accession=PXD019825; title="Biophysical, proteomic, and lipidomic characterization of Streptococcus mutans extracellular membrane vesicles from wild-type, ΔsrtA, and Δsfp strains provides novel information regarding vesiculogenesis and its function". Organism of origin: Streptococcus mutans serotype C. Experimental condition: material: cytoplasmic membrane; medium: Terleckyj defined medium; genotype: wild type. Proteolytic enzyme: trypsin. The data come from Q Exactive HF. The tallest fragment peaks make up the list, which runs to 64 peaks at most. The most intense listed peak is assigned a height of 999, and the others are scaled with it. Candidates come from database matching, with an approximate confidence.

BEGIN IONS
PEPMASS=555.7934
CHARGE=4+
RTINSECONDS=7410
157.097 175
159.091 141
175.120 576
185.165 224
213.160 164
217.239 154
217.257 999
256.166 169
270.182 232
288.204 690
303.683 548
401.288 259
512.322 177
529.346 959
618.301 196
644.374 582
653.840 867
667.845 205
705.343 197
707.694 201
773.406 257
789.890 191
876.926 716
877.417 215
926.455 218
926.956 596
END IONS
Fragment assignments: 529.346 [y(4)], 876.926 [y(16)++], 288.204 [y(2)], 644.374 [y(5)], 175.120 [y(1)], 401.288 [y(3)], 773.406 [y(6)], 270.182 [internal GVI], 185.165 [internal VI-CO], 926.455 [y(17)++], 789.890 [y(14)++], 512.322 [y(4)-NH3], 157.097 [b(2)], 256.166 [b(3)], 213.160 [internal VI]
Putative IDs:
* VGVIVSSGIGGLQELEDQIIR plus a calcium ion in place of two protons (+37.947 Da), site not determined (90%)
Protein's organism: Streptococcus mutans